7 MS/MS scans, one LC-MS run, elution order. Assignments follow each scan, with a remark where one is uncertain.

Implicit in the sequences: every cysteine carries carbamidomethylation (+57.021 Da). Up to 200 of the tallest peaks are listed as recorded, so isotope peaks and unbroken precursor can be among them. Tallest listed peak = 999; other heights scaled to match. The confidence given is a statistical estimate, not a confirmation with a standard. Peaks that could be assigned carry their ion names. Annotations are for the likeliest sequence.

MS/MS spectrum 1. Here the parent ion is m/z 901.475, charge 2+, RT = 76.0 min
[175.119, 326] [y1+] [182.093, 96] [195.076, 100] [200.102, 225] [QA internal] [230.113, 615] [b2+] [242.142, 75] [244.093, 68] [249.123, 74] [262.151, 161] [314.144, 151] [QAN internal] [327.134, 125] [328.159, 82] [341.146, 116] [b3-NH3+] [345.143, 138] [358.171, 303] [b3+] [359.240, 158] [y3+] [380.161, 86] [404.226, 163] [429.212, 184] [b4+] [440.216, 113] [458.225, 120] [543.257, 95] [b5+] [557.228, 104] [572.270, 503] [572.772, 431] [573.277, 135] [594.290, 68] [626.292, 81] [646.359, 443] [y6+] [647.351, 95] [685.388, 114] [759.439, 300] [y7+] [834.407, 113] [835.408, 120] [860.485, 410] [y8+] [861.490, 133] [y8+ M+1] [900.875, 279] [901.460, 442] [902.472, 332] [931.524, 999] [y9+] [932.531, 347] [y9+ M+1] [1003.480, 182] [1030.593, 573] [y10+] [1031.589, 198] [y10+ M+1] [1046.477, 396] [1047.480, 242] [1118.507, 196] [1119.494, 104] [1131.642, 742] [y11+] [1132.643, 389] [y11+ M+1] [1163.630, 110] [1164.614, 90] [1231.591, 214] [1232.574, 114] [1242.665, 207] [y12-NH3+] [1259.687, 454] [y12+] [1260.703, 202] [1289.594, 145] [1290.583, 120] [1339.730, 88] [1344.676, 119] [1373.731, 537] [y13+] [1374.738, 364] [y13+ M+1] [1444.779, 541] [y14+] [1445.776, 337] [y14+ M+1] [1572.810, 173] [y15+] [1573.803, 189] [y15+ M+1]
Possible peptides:
- TQQANQTVATISAEALR (confidence 99%)
Cleavages seen: 12 of 16
Another precursor seems to contribute: ENTIIIDGAGDASAIEGR, charge 2, m/z 901.45; its peaks: 244.09: b2+, 345.14: b3+, 458.23: b4+, 1003.48: y11+, 1118.51: y12+, 1231.59: y13+, 1344.68: y14+

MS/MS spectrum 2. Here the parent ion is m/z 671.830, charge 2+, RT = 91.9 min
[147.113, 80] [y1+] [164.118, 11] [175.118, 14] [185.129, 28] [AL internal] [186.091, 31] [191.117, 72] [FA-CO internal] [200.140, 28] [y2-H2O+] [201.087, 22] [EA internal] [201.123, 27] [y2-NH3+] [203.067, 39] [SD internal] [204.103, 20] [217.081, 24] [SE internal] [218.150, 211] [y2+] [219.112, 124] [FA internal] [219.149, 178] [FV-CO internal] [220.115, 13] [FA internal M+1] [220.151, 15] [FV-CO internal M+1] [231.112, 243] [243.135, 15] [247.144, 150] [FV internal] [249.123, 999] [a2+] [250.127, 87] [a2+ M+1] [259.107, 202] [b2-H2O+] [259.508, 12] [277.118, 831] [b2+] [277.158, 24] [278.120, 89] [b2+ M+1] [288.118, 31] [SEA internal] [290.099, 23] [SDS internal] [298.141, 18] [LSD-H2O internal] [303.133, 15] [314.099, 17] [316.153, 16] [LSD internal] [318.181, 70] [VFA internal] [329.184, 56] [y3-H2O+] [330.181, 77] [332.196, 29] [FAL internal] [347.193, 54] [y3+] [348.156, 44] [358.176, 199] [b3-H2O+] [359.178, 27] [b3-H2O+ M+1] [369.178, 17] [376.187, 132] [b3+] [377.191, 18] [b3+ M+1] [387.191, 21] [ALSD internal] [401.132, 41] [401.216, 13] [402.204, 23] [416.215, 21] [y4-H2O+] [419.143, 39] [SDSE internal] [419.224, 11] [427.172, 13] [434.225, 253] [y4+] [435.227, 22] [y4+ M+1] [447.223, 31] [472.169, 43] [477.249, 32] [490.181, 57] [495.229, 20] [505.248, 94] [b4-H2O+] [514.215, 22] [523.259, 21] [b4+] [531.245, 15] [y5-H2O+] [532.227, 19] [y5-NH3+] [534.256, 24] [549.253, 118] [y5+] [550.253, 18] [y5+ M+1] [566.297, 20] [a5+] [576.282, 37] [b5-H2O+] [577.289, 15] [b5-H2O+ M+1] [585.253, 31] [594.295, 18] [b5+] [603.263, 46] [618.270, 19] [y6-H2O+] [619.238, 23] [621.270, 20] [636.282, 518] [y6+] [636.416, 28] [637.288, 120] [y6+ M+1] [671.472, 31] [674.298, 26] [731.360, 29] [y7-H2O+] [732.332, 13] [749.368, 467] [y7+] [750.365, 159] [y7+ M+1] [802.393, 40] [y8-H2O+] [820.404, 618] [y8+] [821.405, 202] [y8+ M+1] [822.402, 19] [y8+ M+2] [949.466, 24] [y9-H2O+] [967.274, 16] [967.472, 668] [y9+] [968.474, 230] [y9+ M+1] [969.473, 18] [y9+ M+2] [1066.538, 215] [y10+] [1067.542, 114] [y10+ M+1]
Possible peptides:
- EFVFALSDSEAK (confidence 99%)
Cleavages seen: 10 of 11

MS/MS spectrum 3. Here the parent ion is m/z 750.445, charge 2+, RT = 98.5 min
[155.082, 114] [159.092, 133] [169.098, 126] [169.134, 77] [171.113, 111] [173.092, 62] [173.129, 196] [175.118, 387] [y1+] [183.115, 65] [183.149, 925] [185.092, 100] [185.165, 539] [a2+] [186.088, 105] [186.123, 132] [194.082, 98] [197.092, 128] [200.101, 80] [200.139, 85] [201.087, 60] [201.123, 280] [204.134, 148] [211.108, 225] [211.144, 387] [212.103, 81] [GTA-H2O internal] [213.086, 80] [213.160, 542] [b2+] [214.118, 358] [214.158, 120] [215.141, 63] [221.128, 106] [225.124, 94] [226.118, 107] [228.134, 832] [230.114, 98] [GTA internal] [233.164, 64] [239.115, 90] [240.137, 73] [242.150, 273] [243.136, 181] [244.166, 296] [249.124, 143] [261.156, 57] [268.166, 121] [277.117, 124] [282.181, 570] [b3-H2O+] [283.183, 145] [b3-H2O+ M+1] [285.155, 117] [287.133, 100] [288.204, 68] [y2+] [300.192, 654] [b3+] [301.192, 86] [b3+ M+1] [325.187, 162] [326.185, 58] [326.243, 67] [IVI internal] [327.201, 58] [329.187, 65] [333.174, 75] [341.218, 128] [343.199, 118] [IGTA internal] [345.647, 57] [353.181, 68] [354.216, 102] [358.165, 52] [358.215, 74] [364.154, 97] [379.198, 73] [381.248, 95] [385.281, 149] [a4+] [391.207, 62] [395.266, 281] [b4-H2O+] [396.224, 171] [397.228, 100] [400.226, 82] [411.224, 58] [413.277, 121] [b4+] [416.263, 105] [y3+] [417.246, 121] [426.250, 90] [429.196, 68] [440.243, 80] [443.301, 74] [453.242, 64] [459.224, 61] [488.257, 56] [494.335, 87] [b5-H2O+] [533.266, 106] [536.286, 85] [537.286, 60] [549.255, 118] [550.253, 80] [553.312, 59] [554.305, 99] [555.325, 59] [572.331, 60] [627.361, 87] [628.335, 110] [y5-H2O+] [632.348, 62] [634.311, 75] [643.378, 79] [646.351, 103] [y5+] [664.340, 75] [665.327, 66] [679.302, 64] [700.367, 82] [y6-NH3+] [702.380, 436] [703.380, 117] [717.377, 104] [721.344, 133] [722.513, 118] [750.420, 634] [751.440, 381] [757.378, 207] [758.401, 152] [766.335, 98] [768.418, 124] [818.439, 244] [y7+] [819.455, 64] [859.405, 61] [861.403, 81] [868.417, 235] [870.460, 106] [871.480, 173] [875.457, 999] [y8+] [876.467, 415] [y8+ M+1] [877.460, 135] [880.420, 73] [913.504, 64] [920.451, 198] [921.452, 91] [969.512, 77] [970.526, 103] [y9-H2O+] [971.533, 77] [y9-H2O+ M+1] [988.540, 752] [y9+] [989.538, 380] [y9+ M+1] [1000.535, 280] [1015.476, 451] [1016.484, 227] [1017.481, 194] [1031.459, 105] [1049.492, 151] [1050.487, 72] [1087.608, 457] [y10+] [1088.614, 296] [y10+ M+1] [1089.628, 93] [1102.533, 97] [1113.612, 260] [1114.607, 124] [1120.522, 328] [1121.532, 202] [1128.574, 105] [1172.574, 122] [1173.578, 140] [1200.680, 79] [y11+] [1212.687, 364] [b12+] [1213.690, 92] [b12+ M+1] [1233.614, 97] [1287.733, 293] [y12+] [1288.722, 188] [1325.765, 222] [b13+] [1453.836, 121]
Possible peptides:
- LVSIVIGTATEQIR (confidence 99%)
Cleavages seen: 10 of 13
Another precursor seems to contribute: VQLQTTQGAIVIELDAEKAPK, charge 3, m/z 751.42; its peaks: 228.13: b2+, 244.17: y2+, 341.22: b3+, 443.30: y4+, 643.38: y6+, 758.40: y7+, 1000.54: y9+, 1113.61: y10+

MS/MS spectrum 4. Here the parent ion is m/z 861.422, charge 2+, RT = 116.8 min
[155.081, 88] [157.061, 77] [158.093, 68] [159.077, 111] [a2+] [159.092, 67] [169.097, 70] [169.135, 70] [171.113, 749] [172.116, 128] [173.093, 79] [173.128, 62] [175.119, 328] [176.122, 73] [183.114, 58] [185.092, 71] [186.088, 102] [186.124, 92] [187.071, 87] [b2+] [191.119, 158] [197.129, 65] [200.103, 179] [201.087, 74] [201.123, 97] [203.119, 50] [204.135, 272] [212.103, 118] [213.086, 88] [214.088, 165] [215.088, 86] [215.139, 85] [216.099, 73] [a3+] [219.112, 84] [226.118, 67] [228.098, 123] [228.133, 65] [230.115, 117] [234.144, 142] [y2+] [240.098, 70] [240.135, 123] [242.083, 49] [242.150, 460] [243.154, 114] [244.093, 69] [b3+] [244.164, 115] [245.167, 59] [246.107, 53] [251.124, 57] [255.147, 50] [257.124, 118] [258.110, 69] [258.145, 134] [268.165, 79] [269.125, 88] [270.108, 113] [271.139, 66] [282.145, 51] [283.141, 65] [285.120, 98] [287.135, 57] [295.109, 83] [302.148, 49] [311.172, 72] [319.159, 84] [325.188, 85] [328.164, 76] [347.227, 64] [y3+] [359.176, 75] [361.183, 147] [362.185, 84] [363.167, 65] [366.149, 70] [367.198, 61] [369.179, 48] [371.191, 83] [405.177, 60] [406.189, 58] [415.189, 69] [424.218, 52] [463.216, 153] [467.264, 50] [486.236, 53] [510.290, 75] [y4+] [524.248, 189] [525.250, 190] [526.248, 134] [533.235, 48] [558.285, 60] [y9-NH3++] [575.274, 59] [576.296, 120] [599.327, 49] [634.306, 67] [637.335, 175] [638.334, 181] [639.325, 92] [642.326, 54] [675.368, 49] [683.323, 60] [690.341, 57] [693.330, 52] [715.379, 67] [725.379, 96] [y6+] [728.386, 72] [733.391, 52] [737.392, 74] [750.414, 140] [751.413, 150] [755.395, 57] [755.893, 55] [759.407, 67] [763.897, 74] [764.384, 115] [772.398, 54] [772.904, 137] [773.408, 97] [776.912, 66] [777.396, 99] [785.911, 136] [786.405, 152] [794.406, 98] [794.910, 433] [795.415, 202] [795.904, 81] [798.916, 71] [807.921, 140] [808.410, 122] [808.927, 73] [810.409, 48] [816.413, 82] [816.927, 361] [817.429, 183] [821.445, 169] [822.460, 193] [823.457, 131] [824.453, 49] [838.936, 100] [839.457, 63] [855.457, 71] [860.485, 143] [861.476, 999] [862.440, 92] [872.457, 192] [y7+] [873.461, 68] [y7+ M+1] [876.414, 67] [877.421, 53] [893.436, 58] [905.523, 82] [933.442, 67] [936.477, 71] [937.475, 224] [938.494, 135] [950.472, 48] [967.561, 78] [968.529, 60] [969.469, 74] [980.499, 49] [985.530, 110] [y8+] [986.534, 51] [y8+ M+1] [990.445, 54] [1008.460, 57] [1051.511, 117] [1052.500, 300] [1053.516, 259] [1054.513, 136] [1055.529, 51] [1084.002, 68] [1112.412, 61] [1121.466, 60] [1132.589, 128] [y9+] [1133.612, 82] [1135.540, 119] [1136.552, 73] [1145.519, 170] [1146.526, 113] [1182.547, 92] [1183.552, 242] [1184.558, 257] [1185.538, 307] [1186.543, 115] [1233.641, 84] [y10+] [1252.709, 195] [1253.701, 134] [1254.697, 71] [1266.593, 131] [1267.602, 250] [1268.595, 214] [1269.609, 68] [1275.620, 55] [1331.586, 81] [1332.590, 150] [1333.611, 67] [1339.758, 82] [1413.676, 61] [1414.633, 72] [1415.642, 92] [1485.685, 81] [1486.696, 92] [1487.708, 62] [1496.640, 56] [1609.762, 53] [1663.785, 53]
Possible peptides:
- ADGSGTTFIFTNYLSK (confidence 90%)
Cleavages seen: 10 of 15

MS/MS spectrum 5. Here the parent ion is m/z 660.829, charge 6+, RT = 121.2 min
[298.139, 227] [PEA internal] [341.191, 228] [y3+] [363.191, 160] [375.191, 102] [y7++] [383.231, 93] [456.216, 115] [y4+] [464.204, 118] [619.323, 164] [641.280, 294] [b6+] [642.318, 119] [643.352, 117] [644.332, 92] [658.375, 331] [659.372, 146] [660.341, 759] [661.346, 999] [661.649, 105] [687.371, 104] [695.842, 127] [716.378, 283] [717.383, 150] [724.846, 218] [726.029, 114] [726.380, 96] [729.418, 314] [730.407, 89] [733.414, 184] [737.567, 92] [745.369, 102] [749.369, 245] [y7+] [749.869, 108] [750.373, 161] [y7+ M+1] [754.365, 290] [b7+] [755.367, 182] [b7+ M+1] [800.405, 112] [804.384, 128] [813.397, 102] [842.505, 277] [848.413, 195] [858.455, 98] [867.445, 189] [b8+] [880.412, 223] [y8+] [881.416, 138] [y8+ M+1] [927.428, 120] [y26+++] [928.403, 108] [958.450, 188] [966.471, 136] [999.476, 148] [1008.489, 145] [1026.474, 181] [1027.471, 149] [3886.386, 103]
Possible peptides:
- LDDPEALLVVDGEDHGDAEMLPRPPVVTVMGHVDHGK (confidence 60%)
- something unlisted (confidence 40%)

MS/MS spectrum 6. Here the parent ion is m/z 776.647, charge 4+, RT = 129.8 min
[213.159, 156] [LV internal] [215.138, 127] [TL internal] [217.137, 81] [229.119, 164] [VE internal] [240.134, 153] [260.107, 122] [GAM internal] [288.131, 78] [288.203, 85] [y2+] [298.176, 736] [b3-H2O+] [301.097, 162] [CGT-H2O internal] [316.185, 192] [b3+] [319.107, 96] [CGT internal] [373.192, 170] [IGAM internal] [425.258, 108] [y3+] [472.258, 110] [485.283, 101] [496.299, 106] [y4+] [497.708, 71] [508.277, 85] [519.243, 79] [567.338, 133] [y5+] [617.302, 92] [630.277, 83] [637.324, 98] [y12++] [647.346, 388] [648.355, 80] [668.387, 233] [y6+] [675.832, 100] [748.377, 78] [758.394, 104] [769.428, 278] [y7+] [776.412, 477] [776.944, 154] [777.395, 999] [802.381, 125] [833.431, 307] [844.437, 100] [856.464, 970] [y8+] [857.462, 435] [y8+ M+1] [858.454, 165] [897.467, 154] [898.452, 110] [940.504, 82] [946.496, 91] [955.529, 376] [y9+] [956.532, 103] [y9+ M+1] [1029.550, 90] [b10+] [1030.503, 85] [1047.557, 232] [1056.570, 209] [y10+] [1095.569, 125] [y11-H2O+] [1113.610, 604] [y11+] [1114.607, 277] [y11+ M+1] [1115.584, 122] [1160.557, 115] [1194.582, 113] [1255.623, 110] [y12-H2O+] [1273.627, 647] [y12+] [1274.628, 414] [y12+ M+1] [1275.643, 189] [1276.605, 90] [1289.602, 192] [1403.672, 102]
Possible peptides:
- TTLIGAMLVEKGEADGMICGTVSTTAAHLR (confidence 90%)
Cleavages seen: 13 of 29

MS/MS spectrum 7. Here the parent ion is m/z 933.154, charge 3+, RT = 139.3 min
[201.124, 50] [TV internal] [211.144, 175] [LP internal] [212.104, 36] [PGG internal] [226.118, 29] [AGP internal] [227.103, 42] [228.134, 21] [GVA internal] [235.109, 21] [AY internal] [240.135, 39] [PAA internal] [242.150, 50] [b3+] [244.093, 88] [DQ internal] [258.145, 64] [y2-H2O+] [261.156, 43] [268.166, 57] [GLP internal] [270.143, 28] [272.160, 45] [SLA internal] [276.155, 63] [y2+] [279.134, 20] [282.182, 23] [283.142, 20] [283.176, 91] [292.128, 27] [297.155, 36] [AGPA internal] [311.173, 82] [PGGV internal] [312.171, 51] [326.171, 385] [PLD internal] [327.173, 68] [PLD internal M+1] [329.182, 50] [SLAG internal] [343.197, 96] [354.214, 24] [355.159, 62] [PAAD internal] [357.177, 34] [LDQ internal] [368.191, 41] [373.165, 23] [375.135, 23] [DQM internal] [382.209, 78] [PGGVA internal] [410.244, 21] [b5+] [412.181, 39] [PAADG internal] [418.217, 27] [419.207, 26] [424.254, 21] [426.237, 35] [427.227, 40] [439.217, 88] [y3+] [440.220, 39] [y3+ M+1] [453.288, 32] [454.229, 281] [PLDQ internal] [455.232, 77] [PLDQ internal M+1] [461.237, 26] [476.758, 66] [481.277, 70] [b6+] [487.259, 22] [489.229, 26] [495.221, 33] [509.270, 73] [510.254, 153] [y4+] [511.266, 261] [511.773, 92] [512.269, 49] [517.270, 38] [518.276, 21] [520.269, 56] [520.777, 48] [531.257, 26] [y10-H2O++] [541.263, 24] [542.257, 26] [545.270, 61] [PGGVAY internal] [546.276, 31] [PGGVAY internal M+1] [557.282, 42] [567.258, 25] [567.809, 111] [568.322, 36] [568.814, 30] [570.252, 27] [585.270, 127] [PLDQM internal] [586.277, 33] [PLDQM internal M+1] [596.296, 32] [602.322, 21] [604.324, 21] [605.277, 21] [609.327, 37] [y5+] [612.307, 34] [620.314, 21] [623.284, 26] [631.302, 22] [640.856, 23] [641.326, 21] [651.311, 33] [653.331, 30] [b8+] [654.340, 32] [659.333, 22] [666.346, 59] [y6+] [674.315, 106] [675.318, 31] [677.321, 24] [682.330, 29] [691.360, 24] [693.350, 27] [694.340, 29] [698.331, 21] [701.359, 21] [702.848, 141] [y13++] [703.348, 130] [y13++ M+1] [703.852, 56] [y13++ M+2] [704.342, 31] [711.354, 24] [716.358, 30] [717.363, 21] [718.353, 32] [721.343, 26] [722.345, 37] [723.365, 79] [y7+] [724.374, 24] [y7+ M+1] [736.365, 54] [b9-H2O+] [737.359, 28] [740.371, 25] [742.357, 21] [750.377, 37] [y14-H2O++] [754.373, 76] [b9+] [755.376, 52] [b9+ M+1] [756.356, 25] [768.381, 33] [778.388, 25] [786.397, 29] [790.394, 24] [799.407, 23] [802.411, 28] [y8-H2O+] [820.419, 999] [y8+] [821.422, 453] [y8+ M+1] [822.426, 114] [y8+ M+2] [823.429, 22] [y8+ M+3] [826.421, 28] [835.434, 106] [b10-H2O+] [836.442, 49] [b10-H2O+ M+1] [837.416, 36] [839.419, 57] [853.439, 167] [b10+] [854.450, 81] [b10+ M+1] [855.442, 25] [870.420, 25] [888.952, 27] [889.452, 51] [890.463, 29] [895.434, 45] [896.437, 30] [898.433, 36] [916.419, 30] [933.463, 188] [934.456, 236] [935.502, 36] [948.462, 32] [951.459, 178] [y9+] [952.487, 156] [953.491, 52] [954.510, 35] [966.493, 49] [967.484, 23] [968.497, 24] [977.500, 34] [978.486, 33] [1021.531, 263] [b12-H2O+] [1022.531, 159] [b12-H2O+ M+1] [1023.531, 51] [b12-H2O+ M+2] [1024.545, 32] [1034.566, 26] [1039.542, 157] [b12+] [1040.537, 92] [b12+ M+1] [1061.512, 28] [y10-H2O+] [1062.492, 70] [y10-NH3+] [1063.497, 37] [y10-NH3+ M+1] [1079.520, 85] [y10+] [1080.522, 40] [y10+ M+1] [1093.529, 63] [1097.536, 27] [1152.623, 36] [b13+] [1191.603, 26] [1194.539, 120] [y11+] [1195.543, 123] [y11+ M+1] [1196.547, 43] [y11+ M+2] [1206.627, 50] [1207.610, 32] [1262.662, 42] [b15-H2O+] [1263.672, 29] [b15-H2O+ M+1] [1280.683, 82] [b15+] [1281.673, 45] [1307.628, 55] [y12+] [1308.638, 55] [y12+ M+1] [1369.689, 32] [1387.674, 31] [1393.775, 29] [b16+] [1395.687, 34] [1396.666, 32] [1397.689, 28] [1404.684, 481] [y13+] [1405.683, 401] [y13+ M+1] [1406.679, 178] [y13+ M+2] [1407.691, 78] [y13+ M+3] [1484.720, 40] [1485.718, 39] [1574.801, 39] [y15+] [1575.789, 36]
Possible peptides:
- LAGPAADGTVVSLAGLPLDQMPGGVAYEK (confidence 99%)
Cleavages seen: 22 of 28

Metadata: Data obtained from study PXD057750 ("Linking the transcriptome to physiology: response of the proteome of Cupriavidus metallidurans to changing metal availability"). The sample derives from Cupriavidus metallidurans CH34. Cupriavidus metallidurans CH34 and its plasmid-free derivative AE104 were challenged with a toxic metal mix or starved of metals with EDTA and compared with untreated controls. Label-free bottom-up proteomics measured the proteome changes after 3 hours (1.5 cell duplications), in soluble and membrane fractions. Conditions of this sample: medium: Tris-buffered mineral salt medium with sodium gluconate. Protease: trypsin. The measurements used Orbitrap Exploris 480 as the mass spectrometer and HCD for fragmentation.